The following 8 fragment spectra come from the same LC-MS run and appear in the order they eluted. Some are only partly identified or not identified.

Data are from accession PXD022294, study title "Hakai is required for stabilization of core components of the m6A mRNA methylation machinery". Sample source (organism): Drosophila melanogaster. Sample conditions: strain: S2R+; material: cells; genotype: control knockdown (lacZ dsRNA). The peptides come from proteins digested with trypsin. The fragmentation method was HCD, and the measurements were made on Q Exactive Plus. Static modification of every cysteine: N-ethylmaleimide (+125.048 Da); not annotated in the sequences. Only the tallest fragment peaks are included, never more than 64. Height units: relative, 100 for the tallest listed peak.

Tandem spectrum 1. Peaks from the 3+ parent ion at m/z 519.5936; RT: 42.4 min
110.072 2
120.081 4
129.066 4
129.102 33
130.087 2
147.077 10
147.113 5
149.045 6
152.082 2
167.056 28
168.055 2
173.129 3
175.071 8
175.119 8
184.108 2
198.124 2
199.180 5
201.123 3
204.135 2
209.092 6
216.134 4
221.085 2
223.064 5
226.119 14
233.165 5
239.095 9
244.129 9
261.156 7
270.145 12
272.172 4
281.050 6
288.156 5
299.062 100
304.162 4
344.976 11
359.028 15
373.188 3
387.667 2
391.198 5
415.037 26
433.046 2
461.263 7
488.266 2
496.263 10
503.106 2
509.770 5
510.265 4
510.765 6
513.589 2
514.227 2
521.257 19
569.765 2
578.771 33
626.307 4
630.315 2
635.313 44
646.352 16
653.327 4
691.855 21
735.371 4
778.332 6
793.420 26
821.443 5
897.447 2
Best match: none found

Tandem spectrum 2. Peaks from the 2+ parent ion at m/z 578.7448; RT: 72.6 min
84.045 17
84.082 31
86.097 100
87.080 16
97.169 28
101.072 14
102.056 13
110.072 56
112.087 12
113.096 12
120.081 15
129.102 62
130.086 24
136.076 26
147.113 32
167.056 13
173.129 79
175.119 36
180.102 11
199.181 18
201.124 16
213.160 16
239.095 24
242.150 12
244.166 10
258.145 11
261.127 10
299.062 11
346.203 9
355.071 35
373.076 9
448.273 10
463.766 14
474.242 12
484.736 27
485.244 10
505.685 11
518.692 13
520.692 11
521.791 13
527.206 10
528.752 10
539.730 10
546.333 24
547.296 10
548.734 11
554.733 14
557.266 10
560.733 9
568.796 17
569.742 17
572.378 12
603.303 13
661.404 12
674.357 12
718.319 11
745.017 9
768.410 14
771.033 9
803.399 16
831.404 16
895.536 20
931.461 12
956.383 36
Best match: none found

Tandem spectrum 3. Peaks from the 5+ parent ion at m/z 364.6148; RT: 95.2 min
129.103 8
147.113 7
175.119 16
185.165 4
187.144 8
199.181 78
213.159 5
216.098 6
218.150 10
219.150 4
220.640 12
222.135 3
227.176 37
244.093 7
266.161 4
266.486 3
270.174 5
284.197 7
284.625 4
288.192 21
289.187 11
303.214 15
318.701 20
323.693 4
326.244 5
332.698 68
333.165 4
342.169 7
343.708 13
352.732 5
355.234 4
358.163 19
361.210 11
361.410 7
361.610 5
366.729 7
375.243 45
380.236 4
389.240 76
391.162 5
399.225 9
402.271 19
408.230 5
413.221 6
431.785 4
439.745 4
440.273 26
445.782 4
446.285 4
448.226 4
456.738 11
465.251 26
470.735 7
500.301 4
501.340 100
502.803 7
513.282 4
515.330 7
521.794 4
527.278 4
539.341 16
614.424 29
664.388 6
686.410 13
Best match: not identified

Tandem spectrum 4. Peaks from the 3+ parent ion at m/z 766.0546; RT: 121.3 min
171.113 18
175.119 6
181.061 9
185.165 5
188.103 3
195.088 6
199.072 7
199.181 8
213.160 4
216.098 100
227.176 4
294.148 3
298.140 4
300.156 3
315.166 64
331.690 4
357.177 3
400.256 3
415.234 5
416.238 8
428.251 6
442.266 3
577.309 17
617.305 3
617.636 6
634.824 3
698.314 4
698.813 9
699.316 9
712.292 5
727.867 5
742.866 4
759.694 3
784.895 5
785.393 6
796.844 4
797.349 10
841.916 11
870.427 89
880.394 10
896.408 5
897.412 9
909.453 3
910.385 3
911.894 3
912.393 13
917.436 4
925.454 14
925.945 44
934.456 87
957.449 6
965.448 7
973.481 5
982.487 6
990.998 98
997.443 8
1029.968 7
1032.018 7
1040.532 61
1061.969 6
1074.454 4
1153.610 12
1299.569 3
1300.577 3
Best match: unknown

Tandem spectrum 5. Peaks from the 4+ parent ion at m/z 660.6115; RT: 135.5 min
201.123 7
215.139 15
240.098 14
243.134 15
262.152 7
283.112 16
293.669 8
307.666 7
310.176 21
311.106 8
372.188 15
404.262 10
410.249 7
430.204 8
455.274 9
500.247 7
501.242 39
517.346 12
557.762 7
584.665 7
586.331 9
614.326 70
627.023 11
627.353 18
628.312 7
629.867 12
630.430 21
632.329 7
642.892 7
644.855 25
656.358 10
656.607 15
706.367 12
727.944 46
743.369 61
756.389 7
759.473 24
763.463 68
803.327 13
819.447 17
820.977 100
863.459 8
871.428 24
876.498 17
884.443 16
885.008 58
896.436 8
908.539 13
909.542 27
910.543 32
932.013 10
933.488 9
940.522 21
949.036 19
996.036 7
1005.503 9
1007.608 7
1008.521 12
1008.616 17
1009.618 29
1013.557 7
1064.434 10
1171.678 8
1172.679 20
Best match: not identified

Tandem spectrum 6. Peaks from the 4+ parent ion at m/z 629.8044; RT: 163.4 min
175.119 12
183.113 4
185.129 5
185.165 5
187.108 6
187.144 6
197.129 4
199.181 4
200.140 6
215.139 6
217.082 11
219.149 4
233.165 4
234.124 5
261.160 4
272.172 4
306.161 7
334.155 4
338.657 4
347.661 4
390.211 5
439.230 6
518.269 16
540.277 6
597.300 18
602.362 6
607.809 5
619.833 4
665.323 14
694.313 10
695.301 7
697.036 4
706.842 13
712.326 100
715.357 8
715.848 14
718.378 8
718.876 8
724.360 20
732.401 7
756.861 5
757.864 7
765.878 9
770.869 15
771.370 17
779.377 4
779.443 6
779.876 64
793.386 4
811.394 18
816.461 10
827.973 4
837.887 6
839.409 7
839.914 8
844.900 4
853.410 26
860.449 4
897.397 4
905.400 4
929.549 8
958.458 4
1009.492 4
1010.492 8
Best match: unidentified

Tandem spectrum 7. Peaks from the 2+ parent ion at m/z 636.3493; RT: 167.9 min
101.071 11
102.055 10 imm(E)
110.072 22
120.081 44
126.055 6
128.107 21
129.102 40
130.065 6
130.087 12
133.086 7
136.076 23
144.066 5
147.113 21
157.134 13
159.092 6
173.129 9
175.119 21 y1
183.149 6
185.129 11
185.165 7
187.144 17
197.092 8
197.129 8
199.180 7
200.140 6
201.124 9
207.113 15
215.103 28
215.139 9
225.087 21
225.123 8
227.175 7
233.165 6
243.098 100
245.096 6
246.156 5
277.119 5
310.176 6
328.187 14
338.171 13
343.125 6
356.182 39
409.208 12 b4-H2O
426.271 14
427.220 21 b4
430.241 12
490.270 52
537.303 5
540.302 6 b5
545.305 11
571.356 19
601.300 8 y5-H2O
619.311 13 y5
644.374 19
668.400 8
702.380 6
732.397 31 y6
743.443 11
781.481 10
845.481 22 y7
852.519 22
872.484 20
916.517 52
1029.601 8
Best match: TDPLLLSEIDR
Confidence: tentative, 50%

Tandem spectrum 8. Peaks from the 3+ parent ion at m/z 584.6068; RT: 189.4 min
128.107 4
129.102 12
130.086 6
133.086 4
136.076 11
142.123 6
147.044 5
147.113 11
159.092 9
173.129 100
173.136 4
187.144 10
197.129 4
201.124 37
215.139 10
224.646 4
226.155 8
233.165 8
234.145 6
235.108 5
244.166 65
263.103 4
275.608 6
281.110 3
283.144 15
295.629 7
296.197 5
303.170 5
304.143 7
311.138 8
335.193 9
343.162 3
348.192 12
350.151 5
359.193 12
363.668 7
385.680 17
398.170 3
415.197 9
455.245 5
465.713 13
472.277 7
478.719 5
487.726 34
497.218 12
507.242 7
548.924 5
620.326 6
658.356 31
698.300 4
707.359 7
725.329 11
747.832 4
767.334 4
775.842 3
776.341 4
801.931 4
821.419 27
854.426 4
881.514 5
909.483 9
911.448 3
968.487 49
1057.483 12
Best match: unidentified